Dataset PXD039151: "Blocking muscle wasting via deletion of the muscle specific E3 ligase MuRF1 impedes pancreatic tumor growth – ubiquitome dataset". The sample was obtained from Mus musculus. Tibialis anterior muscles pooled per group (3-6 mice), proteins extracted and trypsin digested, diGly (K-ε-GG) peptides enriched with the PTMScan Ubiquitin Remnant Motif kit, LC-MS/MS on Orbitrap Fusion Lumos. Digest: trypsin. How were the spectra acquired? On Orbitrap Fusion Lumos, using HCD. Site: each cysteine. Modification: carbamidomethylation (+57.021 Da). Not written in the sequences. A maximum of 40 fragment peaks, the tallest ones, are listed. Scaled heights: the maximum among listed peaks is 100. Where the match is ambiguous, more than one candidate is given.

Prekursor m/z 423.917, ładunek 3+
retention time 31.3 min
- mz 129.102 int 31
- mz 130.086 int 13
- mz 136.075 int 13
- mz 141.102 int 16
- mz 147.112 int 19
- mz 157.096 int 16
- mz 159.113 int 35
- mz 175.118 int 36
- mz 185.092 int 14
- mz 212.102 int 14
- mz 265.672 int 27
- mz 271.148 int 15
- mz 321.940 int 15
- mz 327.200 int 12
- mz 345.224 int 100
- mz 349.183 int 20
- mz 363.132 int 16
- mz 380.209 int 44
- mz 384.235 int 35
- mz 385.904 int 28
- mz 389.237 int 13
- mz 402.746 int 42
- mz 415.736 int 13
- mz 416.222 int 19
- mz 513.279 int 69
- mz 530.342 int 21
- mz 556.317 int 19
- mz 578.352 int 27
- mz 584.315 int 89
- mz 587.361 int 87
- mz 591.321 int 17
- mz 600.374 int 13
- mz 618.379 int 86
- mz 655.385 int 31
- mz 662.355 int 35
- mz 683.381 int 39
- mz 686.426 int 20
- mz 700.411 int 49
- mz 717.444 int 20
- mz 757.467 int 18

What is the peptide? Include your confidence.
  RNIEAVK[GG]GLR (prob. 0.99)

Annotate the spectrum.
{"175.118": "y1", "345.224": "y3", "587.361": "y4", "686.426": "y5", "757.467": "y6", "271.148": "b2", "384.235": "b3", "513.279": "b4", "584.315": "b5", "683.381": "b6", "556.317": "a5", "655.385": "a6"}

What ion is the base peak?
The ion y3 accounts for m/z 345.224: the last 3 residues (GLR), charge 1+.

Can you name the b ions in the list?
b2, b3, b4, b5 and b6.

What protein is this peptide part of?
Myosin-4 (Myh4, Q5SX39), residues 1836 to 1845; the same sequence is also encoded elsewhere (other genes: 1).

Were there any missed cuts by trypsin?
No cut occurred after R1, so the count is 1.